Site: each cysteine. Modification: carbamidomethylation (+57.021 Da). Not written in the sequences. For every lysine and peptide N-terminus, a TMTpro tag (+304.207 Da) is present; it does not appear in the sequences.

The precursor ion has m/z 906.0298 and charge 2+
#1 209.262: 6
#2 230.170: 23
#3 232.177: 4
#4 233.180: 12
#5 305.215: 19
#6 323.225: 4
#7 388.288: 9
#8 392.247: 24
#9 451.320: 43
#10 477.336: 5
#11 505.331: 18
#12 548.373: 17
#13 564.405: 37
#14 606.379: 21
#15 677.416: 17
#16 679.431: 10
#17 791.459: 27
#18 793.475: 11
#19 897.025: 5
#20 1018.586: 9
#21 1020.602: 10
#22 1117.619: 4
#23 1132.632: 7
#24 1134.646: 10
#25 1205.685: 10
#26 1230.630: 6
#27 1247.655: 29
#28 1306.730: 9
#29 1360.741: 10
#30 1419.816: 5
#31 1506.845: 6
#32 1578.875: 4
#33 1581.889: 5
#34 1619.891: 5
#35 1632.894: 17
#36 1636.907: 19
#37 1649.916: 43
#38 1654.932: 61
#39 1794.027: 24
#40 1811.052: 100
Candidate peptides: {"SLTANLNNDLK": "99%"}
Formula: C66[13C]14H137N17[15N]4O25
Precursor error: +0.3 ppm
Cleavages seen: 9 of 10
Measured neutral mass: 1810.045 Da
Cleavage: one end was not made by the enzyme
Ions assigned:
- y1+, 451.320
- y2+, 564.405
- y3+, 679.431
- y4+, 793.475
- y6+, 1020.602
- y7+, 1134.646
- y8+, 1205.685
- y9+, 1306.730
- y10+, 1419.816
- b1+, 392.247
- b2+, 505.331
- b3+, 606.379
- b4+, 677.416
- b5+, 791.459
- b7+, 1018.586
- b8+, 1132.632
- b9+, 1247.655
- b10+, 1360.741
- y7-NH3+, 1117.619
- b9-NH3+, 1230.630
- a2+, 477.336
- precursor-H2O++, 897.025
- precursor+, 1811.052
- intact tag, 305.215

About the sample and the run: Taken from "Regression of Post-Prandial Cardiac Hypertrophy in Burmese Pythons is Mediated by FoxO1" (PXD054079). Source organism: Python bivittatus. Conditions of this sample: material: heart ventricle tissue; mixed: pooled feeding timepoints (TMT multiplex). Protease for the digest: trypsin. Spectra from Q Exactive HF-X. Processing: isotope clusters collapsed and converted to charge 1; other peaks left as measured.